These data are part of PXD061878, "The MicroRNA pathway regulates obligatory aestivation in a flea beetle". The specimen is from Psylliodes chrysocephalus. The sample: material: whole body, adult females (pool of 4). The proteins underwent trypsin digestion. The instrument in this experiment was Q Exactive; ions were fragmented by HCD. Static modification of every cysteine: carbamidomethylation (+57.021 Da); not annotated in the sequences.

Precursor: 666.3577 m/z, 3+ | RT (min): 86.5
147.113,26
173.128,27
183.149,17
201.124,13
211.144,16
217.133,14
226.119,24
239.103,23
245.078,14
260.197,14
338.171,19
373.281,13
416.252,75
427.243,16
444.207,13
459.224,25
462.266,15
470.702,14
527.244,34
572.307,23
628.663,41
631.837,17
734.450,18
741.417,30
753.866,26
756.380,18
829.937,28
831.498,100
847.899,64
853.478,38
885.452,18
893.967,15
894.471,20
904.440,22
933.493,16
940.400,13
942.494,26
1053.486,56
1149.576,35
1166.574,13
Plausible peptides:
- LPQFTIDSEIPFVDILK with a sodium ion in place of a proton (+21.982 Da); the site is not settled	90%
Protein match: Serpin domain-containing protein (PSYICH_LOCUS8965, A0A9P0GFL0) | Position in protein: 286-302 | Measured neutral mass: 1996.051 Da
Peak assignments: {"y1": 147.113, "y2": 260.197, "y3": 373.281, "y6": 734.450, "y7": 831.498, "y7 2+": 416.252, "y14 2+": 829.937, "y15 2+": 893.967, "y16 2+": 942.494, "y16 3+": 628.663, "b2": 211.144, "b9": 1053.486, "b10": 1166.574, "y16-H2O 2+": 933.493, "a2": 183.149, "int. PQ": 226.119, "int. PFVD": 459.224, "int. PFVDI": 572.307, "y15 2+ M+1": 894.471}